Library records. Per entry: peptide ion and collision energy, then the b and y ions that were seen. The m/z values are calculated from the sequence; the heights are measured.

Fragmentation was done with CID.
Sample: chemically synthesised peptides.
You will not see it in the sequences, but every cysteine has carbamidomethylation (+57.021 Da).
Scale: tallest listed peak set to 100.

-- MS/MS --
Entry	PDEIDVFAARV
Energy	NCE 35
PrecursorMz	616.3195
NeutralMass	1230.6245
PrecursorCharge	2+
 Product m/z    abundance          Ion
--------------------------------------
     213.087           13           b2
     274.187           11           y2
     331.703            1        y6 2+
     342.130           37           b3
     345.224           12           y3
     389.216            4        y7 2+
     416.262           30           y4
     445.758            4        y8 2+
     455.214           39           b4
     510.280            2        y9 2+
     557.780           78       b10 2+
     563.330           82           y5
     567.793            8       y10 2+
     570.241           42           b5
     662.398           46           y6
     669.309           23           b6
     777.425          100           y7
     816.377           13           b7
     887.415            6           b8
     890.509           33           y8
     958.452           10           b9
    1019.552           29           y9
    1134.579           14          y10

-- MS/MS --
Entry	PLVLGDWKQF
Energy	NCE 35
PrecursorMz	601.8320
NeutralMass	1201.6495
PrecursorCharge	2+
 Product m/z    abundance          Ion
--------------------------------------
     211.144           41           b2
     294.145           15           y2
     310.213           53           b3
     422.240           12           y3
     423.297           34           b4
     447.229            3        y7 2+
     455.263            3        b8 2+
     480.318           31           b5
     496.764            7        y8 2+
     519.293           43        b9 2+
     553.306            5        y9 2+
     595.345           19           b6
     608.319           13           y4
     723.346           13           y5
     780.367          100           y6
     781.424           59           b7
     893.452           80           y7
     909.519           89           b8
     992.520           64           y8
    1037.578           15           b9
    1105.604            6           y9

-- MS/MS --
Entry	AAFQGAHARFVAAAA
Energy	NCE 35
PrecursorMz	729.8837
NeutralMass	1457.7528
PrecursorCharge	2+
 Product m/z    abundance          Ion
--------------------------------------
     377.685            1        b8 2+
     455.736            3        b9 2+
     529.270           12       b10 2+
     546.267            1           b6
     549.303            2           y6
     578.804           28       b11 2+
     585.312            4       y12 2+
     614.323           34       b12 2+
     649.841           95       b13 2+
     658.847            9       y13 2+
     683.326            6           b7
     685.360          100       b14 2+
     694.365           13       y14 2+
     705.404            4           y7
     754.363            3           b8
     776.441            6           y8
     910.464            2           b9
     913.500            6           y9
     984.537            2          y10
    1041.559            5          y11
    1057.533            2          b10
    1156.601            5          b11
    1227.638            1          b12

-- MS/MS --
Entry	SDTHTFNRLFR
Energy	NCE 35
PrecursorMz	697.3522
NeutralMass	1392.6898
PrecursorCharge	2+
 Product m/z    abundance          Ion
--------------------------------------
     322.187            1           y2
     536.762            3        b9 2+
     542.221            5           b5
     545.799            4        y8 2+
     591.373            1           y4
     596.323          100        y9 2+
     610.296            1       b10 2+
     653.836            2       y10 2+
     689.289           27           b6
     852.484            2           y6
     953.532            2           y7
     959.433            1           b8
    1072.517            1           b9
    1191.638            1           y9
    1219.585            6          b10

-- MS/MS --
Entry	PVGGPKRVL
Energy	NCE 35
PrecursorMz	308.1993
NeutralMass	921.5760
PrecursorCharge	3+
 Product m/z    abundance          Ion
--------------------------------------
     132.102            3           y1
     197.128            6           b2
     231.170            6           y2
     258.187            4        y4 2+
     335.224            4        y6 2+
     346.714            2        b7 2+
     363.735           75        y7 2+
     387.271            8           y3
     396.248            7        b8 2+
     413.269          100        y8 2+
     515.366            2           y4

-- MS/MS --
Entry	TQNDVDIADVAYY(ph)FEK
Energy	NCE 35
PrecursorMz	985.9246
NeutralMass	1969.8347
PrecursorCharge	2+
 Product m/z    abundance          Ion
--------------------------------------
     344.156            2           b3
     423.224           10           y3
     459.183           10           b4
     557.728            5        y8 2+
     558.252           13           b5
     593.247            3        y9 2+
     649.789            4       y10 2+
     666.253           37           y4
     673.279           11           b6
     707.302            4       y11 2+
     756.837            3       y12 2+
     786.363           27           b7
     814.350            7       y13 2+
     829.317           39           y5
     857.400           24           b8
     871.371           10       y14 2+
     900.354           76           y6
     935.401            9       y15 2+
     972.427           14           b9
     999.422           24           y7
    1071.495           15          b10
    1114.449           60           y8
    1142.532           14          b11
    1185.486          100           y9
    1298.570           36          y10
    1305.596            7          b12
    1413.597           79          y11
    1512.666           19          y12
    1548.625           10          b13
    1627.693            9          y13
    1695.694            3          b14
    1741.736           17          y14
    1824.736            5          b15

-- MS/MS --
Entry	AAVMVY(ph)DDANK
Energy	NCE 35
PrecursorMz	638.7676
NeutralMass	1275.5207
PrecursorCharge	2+
 Product m/z    abundance          Ion
--------------------------------------
     242.150           23           b3
     261.156            5           y2
     332.193            2           y3
     373.190           27           b4
     447.220            3           y4
     452.676            3        y7 2+
     472.259           41           b5
     518.196           74        y8 2+
     562.247           12           y5
     567.730           63        y9 2+
     603.249            4       y10 2+
     715.288           10           b6
     805.276          100           y6
     830.315            3           b7
     904.345           73           y7
     945.342            3           b8
    1016.379            9           b9
    1035.385           76           y8
    1130.422            7          b10
    1134.454            3           y9

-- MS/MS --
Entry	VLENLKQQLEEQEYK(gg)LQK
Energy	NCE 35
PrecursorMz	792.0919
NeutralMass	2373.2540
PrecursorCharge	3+
 Product m/z    abundance          Ion
--------------------------------------
     275.171            9           y2
     315.700            5        y4 2+
     342.202            6           b3
     349.216            2        b6 2+
     388.255           18           y3
     397.232            8        y5 2+
     413.245            8        b7 2+
     456.245           13           b4
     461.753            5        y6 2+
     477.274            9        b8 2+
     525.783            8        y7 2+
     533.816           11        b9 2+
     569.329           21           b5
     590.304           23        y8 2+
     598.338           26       b10 2+
     630.393           62           y4
     654.825           17        y9 2+
     662.859           40       b11 2+
     697.424           26           b6
     711.367           26       y10 2+
     726.888           39       b12 2+
     775.396           48       y11 2+
     825.483           22           b7
     839.426           13       y12 2+
     872.941           24       b14 2+
     903.473           49       y13 2+
     922.499           46           y6
     953.541           30           b8
     960.015           19       y14 2+
     994.010           30       b15 2+
    1017.037           40       y15 2+
    1050.558           54           y7
    1066.625           32           b9
    1081.558          100       y16 2+
    1114.582           44       b17 2+
    1138.100           19       y17 2+
    1179.600           22           y8
    1195.668           50          b10
    1308.643           14           y9
    1324.711            8          b11
    1421.727            3          y10
    1452.769            7          b12
    1581.812            2          b13
    1677.844            3          y12
    1744.875            3          b14

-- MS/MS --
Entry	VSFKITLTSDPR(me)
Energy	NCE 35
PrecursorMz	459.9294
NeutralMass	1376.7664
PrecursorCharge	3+
 Product m/z    abundance          Ion
--------------------------------------
     187.108            7           b2
     189.135            2           y1
     244.627            3        y4 2+
     286.187          100           y2
     295.151           14        y5 2+
     334.176            1           b3
     338.705            1        b6 2+
     351.693            2        y6 2+
     395.247            7        b7 2+
     401.214            5           y3
     402.217            2        y7 2+
     445.771           20        b8 2+
     488.246           15           y4
     489.287            4        b9 2+
     522.806            2        y9 2+
     546.800           74       b10 2+
     575.355            6           b5
     589.294           13           y5
     596.340           33       y10 2+
     639.856           11       y11 2+
     676.403            7           b6
     789.487           11           b7
     890.535            2           b8

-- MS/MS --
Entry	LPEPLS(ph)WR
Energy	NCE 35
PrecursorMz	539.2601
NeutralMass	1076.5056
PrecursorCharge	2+
 Product m/z    abundance          Ion
--------------------------------------
     175.119            7           y1
     211.144           31           b2
     321.144            2        y4 2+
     340.187           53           b3
     361.198           38           y2
     369.670            5        y5 2+
     434.192           43        y6 2+
     437.239            9           b4
     482.718          100        y7 2+
     528.197           29           y3
     550.324            3           b5
     641.281           21           y4
     717.322            8           b6
     738.333           49           y5
     867.376           20           y6
     903.401            7           b7
     964.429            1           y7

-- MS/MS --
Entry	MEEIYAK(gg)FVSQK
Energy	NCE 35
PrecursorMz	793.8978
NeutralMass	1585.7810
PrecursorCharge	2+
 Product m/z    abundance          Ion
--------------------------------------
     261.090           19           b2
     275.171            4           y2
     362.203           47           y3
     390.133           40           b3
     461.272           18           y4
     490.231           13        b7 2+
     503.217           23           b4
     542.793            9        y8 2+
     563.766            3        b8 2+
     599.335            8        y9 2+
     608.340           59           y5
     613.300            7        b9 2+
     656.816            5       b10 2+
     663.856           31       y10 2+
     666.280           20           b5
     720.845            5       b11 2+
     728.378           19       y11 2+
     737.317           93           b6
     850.478           38           y6
     921.515           70           y7
     979.455           25           b7
    1084.579          100           y8
    1126.524           15           b8
    1197.663           24           y9
    1225.592           43           b9
    1312.624            8          b10
    1326.705            8          y10
    1440.683           12          b11
    1455.748            2          y11

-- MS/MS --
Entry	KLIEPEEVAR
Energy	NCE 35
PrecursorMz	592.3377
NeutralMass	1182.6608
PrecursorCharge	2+
 Product m/z    abundance          Ion
--------------------------------------
     175.119            2           y1
     242.186            6           b2
     246.156            2           y2
     345.224            6           y3
     350.685            5        y6 2+
     355.270            6           b3
     355.708            4        b6 2+
     420.229            2        b7 2+
     469.763            1        b8 2+
     474.267           12           y4
     484.313           23           b4
     505.282            3        b9 2+
     528.290            7        y9 2+
     581.366            3           b5
     603.310            1           y5
     700.362          100           y6
     710.408            6           b6
     829.405           47           y7
     839.451            5           b7
     938.519            2           b8
     942.489           59           y8
    1009.556            3           b9
    1055.573           40           y9

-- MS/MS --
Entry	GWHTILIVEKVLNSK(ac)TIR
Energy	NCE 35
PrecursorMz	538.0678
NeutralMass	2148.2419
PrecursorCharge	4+
 Product m/z    abundance          Ion
--------------------------------------
     175.119            2           y1
     241.611            2        b4 2+
     244.108            1           b2
     280.182            5        y4 2+
     288.203            6           y2
     298.153            3        b5 2+
     323.698           18        y5 2+
     324.866            2        y8 3+
     354.695           17        b6 2+
     381.167           12           b3
     389.251           39           y3
     393.229            2       b10 3+
     410.579            2       y10 3+
     411.237           42        b7 2+
     426.252            1       b11 3+
     443.601           36       y11 3+
     460.771           18        b8 2+
     463.947            3       b12 3+
     481.296           31       y12 3+
     482.215            7           b4
     486.795            3        y8 2+
     501.961           10       b13 3+
     518.991           24       y13 3+
     525.293           24        b9 2+
     550.843            6        y9 2+
     559.356            5           y4
     587.673            4       b15 3+
     589.340            3       b10 2+
     590.368            1       y15 3+
     595.299            9           b5
     615.364           49       y10 2+
     621.356            6       b16 3+
     636.054            3       y16 3+
     638.874            6       b11 2+
     646.388            7           y5
     659.051            3       b17 3+
     664.898          100       y11 2+
     695.416           15       b12 2+
     698.081            1       y17 3+
     708.383           22           b6
     721.440           34       y12 2+
     752.438           25       b13 2+
     760.431            1           y6
     777.983            6       y13 2+
     795.954           19       b14 2+
     821.467           17           b7
     920.535            2           b8